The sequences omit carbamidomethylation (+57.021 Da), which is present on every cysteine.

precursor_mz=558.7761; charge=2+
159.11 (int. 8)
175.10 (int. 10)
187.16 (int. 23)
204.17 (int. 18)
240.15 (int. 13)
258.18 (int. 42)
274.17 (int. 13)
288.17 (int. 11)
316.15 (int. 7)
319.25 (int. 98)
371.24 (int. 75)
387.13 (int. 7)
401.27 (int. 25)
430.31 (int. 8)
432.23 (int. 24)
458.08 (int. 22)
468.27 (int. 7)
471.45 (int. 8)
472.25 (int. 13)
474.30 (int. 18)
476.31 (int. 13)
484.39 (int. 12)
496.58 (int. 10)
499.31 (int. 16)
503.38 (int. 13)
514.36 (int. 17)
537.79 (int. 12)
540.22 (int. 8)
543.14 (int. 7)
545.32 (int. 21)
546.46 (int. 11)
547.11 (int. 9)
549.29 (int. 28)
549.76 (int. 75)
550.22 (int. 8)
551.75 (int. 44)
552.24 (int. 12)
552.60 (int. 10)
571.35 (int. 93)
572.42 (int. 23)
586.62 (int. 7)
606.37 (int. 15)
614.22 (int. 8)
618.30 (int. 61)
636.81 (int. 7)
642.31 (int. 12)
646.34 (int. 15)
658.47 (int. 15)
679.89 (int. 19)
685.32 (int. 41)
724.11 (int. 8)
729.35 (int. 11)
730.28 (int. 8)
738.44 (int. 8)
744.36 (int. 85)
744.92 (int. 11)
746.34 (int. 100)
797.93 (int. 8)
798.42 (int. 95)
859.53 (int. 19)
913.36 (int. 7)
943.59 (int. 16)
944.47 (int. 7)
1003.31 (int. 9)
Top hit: (+27.99)-ASALQDAIDGK
Conf.: 0.85
Runners-up: something else (0.15)
PTMs: formylation on the N-terminus | Formula: C46H77N13O19 | Calculated monoisotopic mass: 1115.5459 Da | Mass error: -7.4 ppm | Cleavages seen: 8 of 10 | Protein: Transketolase (AB1Y20_001619, A0AB34K965) | Organism: Prymnesium parvum | Precursor neutral mass: 1115.538 Da | Residues the ladder does not order: A1-S2, G10-K11
Explained peaks: 204.17 (y2), 319.25 (y3), 432.23 (y4), 503.38 (y5), 618.30 (y6), 746.34 (y7), 859.53 (y8), 430.31 (y8²⁺), 187.16 (b2), 258.18 (b3), 371.24 (b4), 499.31 (b5), 614.22 (b6), 685.32 (b7), 798.42 (b8), 729.35 (y7-NH3), 240.15 (b3-H2O), 159.11 (a2), 549.76 (precursor-H2O²⁺)

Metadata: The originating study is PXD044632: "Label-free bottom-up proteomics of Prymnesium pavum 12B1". Sampled organism(s): Prymnesium parvum. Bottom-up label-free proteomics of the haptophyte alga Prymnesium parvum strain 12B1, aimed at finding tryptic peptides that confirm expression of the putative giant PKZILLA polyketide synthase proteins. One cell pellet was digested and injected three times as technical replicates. The sample: strain: 12B1; material: lyophilized cell pellet; extract: tryptic peptides (urea/SDS lysate). The protease here was trypsin. Run on Orbitrap Fusion, fragmented with CID. MS2 resolution: low (0.5 m/z tolerance).